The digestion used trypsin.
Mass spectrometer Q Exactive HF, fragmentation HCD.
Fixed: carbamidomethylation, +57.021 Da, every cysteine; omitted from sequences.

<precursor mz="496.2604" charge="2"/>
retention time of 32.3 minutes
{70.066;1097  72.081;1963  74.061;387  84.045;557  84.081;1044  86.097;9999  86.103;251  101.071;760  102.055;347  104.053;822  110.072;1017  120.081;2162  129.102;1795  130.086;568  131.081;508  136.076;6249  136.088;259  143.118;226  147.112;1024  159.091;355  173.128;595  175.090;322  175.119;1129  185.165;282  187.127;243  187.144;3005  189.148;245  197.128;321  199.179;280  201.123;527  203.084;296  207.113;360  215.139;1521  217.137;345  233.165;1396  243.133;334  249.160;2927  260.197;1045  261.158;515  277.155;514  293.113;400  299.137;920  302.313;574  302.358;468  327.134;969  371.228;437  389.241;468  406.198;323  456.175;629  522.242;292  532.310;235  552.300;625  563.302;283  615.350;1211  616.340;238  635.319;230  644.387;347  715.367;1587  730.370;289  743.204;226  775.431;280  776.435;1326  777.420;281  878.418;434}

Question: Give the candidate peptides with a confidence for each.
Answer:
  LYYYELK (99%)

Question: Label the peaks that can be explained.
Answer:
* 84.05 = immonium E-H2O
* 84.08 = immonium K-NH3
* 86.10 = immonium L/I
* 102.06 = immonium E
* 129.10 = y1-H2O
* 130.09 = y1-NH3
* 136.08 = immonium Y
* 147.11 = y1
* 215.14 = int EL-CO
* 243.13 = int EL
* 249.16 = a2
* 260.20 = y2
* 277.16 = b2
* 293.11 = int YE
* 299.14 = int YY-CO
* 327.13 = int YY
* 371.23 = y3-H2O
* 389.24 = y3
* 406.20 = int YEL
* 456.18 = int YYE
* 552.30 = y4
* 715.37 = y5
* 878.42 = y6

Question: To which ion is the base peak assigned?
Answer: m/z 86.097 is labelled immonium L/I, which refers to the immonium ion of leucine or isoleucine.

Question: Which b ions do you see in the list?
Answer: b2.

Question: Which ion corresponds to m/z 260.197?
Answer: The m/z 260.197 peak is y2, meaning the last 2 residues (LK), charge 1+.